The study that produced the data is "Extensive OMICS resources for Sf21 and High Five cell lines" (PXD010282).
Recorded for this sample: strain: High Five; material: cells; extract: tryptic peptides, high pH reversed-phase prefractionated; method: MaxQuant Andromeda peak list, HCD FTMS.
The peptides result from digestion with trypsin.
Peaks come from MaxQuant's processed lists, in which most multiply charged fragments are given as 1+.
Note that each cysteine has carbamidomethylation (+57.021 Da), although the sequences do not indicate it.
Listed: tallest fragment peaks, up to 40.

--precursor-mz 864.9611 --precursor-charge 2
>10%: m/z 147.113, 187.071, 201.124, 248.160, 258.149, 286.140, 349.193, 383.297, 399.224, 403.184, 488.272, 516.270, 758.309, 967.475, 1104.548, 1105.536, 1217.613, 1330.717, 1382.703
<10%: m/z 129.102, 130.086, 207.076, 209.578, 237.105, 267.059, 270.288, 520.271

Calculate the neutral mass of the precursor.
Take the m/z, subtract 1.00728, multiply what remains by 2, and you get 1727.908 Da.

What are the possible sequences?
* DAVLIIHNEVYDVTK, probability 99%

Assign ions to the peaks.
129.102 → y1-18
130.086 → y1-17
147.113 → y1
187.071 → b2
201.124 → int VT
248.160 → y2
286.140 → b3
399.224 → b4
967.475 → y8
1217.613 → y10
1382.703 → b12

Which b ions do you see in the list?
b2, b3, b4 and b12.